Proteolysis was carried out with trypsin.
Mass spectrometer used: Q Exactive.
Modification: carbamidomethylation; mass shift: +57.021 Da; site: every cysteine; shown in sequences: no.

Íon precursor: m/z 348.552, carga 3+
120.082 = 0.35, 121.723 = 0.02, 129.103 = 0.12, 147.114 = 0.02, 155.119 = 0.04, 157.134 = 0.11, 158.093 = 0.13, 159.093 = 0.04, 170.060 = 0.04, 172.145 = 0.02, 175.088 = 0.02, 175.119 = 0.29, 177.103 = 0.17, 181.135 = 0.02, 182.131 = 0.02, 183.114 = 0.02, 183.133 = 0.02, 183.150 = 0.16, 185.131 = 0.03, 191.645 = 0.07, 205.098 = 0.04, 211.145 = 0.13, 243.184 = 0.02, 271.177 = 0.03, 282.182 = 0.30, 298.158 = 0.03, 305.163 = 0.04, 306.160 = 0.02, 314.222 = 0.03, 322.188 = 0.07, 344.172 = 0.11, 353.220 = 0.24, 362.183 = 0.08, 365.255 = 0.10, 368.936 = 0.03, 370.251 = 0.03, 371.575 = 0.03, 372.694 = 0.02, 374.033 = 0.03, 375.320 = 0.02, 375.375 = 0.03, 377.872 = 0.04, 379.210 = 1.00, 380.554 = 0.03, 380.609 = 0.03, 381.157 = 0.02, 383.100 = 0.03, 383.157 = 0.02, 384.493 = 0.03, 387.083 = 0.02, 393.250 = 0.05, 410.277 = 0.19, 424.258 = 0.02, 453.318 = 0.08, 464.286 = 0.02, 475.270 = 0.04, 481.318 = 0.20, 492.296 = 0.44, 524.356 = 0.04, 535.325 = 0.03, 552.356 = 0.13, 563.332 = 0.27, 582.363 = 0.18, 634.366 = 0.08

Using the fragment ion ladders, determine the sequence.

For the precursor at m/z 348.552 in charge state 3+, the neutral mass is 1042.634 Da.

With water plus a proton (19.018) as the starting point, the y ladder from the C-terminus reads:
y1 175.119: +156.101 = R
y2 322.188: +147.069 = F
y3 379.210: +57.022 = G
y4 492.296: +113.086 = L/I
y5 563.332: +71.036 = A
y6 634.366: +71.034 = A
Delta (MH+ - last y): 409.28 = a gap, left open

b ions, from the N-terminus, starting at a proton (1.007):
b ion 410.277: +409.270 = a gap, left open
b ion 481.318: +71.041 = A
b ion 552.356: +71.038 = A

What the steps support is [409.270]AALGFR; they leave the rest open. Read L as L or I.

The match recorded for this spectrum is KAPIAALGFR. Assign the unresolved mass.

409.270: KAPI, 409.269 by calculation
Calculated mass 1042.629 Da; observed 1042.634 Da.

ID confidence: 99%
Matched peaks: 120.082 [imm(F)]; 157.134 [int IA-CO]; 158.093 [y1-NH3]; 172.145 [a2]; 175.119 [y1]; 177.103 [int GF-CO]; 182.131 [b2-H2O]; 183.114 [b2-NH3]; 183.150 [int PI-CO]; 185.131 [int IA]; 205.098 [int GF]; 211.145 [int PI]; 282.182 [int API]; 305.163 [y2-NH3]; 322.188 [y2]; 353.220 [b8-NH3^2]; 362.183 [y3-NH3]; 379.210 [y3]; 393.250 [b4-NH3]; 410.277 [b4]; 453.318 [a5]; 464.286 [b5-NH3]; 475.270 [y4-NH3]; 481.318 [b5]; 492.296 [y4]; 524.356 [a6]; 535.325 [b6-NH3]; 552.356 [b6]; 563.332 [y5]; 634.366 [y6]